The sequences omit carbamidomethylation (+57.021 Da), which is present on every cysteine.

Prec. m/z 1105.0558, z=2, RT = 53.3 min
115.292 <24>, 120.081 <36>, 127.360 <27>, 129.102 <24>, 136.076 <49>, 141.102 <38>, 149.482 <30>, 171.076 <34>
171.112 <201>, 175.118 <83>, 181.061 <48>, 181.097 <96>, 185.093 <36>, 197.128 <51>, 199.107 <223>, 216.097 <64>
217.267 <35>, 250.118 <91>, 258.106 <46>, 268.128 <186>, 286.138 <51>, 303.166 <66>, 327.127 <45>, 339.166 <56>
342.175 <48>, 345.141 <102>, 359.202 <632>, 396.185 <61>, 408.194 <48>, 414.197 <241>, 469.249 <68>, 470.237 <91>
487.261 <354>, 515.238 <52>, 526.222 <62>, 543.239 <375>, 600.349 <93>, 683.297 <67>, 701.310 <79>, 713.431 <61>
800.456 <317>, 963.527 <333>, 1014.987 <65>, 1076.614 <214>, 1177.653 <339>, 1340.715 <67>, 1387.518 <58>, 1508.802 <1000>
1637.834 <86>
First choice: SAPTSQEPAYTLYSLIQPSR (secure)
Theoretical neutral mass: 2208.1063 Da | Mass error: -4.2 ppm | Bonds covered: 12 of 19 | From protein: Natural killer cell receptor 2B4 (CD244, Q9BZW8) | Location: 305-324 | Organism: Homo sapiens | Stretches of unproven order: S1-Q6, P8-A9, P18-S19
Peak assignments: {"y1 +R": 175.118, "y3 +PS": 359.202, "y4 +Q": 487.261, "y5 +I": 600.349, "y6 +L": 713.431, "y7 +S": 800.456, "y8 +Y": 963.527, "y9 +L": 1076.614, "y10 +T": 1177.653, "y11 +Y": 1340.715, "y13 +PA": 1508.802, "y14 +E": 1637.834, "b7": 701.310, "y3-NH3": 342.175, "y4-H2O": 469.249, "y4-NH3": 470.237, "b4-H2O": 339.166, "b7-H2O": 683.297, "int PT-CO": 171.112, "int PT-H2O": 181.097, "int PS": 185.093, "int PT": 199.107, "int SQ": 216.097, "int QE": 258.106, "int PTS-H2O": 268.128, "int PTS": 286.138, "int SQE-H2O": 327.127, "int SQE": 345.141, "int PTSQ": 414.197, "int PTSQE": 543.239, "immonium Y": 136.076}

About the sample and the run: The sample material stems from Homo sapiens. These are HCD spectra.